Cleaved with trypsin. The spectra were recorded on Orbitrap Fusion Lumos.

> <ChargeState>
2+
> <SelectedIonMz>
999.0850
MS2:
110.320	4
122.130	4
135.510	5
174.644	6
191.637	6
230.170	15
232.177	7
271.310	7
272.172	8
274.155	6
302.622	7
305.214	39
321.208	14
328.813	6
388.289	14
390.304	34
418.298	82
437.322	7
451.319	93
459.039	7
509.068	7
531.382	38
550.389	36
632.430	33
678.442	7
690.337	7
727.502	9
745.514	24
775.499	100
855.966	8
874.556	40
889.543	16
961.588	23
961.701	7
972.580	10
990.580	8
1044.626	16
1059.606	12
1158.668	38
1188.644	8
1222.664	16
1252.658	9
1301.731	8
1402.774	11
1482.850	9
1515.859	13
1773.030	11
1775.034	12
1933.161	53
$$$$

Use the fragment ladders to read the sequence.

The precursor ion (m/z 999.0850, charge 2+) has a neutral mass of 1996.155 Da.

The y ladder begins at 19.018 (water plus a proton) and is read from the C-terminus:
y1 451.319: +432.301 = K(+304.21)
y2 550.389: +99.070 = V
y3 678.442: +128.053 = Q
y4 775.499: +97.057 = P
y5 889.543: +114.044 = N
y(n) 1252.658: +363.115 = an unassigned stretch
Between the last y ion and the whole peptide (MH+): 744.50 = an unassigned stretch

b series read N-terminus first; origin at a proton (1.007):
b1 418.298: +417.291 = L/I with the terminal +304.21
b2 531.382: +113.084 = L/I
b3 632.430: +101.048 = T
b4 745.514: +113.084 = L/I
b5 874.556: +129.042 = E
b6 961.588: +87.032 = S
b8 1222.664: +261.076 = possibly M(+15.99) + N (order not shown)

Joining the ladders at b 961.588 and y 889.543: 147.04 = M(+15.99)

So the match is (+304.21)-ILTLESM(+15.99)NPQVK(+304.21), and its mass works out to 1996.152 Da. The ladders do not distinguish L from I.

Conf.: 99%
Peak annotations: [(305.214, "tag ion"), (390.304, "a1"), (418.298, "b1"), (451.319, "y1"), (531.382, "b2"), (550.389, "y2"), (632.430, "b3"), (678.442, "y3"), (727.502, "b4-18"), (745.514, "b4"), (775.499, "y4"), (874.556, "b5"), (889.543, "y5"), (961.588, "b6"), (972.580, "y6-64"), (1044.626, "b7-64"), (1059.606, "y7-64"), (1158.668, "b8-64"), (1222.664, "b8"), (1252.658, "y8"), (1301.731, "y9-64"), (1482.850, "b11-64")]